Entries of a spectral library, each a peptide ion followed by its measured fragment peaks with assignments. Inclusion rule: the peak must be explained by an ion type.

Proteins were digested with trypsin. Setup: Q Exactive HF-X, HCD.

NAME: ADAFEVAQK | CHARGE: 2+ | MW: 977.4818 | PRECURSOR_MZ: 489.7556
m/z (Th)   Height     ion
--------------------------------
101.073    617        imm. Q
102.057    801        imm. E
120.083    3706       imm. F
129.104    10000      y1-H2O
130.088    1945       y1-NH3
147.115    3991       y1
159.079    4148       a2
187.074    6253       b2
230.117    658        a3
257.164    1009       y2-H2O
258.112    2557       b3
258.148    1834       y2-NH3
275.175    1432       y2
299.177    450        VAQ internal
346.213    3246       y3
348.159    889        AFE internal
361.201    562        y6++
376.192    532        FEV internal
445.283    3158       y4
447.231    592        AFEV internal
463.188    391        DAFE internal
556.321    775        y5-H2O
574.328    5346       y5
721.398    3967       y6
775.410    541        y7-NH3
792.436    3619       y7
907.466    1278       y8
Match probability: 99%

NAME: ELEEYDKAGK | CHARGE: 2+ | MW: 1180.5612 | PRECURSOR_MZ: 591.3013
m/z (Th)   Height     ion
--------------------------------
102.057    3635       a1
129.104    9244       y1-H2O
130.088    1103       y1-NH3
136.077    1114       imm. Y
147.115    2771       y1
186.127    1338       y2-H2O
204.137    1865       y2
215.142    10000      a2
225.126    3130       b2-H2O
243.136    2714       b2
275.175    2159       y3
354.171    1965       b3-H2O
372.183    496        b3
396.706    1058       y7-H2O++
403.272    2419       y4
461.226    3166       y8-H2O++
470.233    745        y8++
483.217    940        b4-H2O
518.300    2424       y5
526.773    1023       y9++
582.292    7507       precursor-H2O++
681.366    4574       y6
792.396    1031       y7-H2O
810.410    3868       y7
921.442    1393       y8-H2O
939.457    4819       y8
Match probability: 90%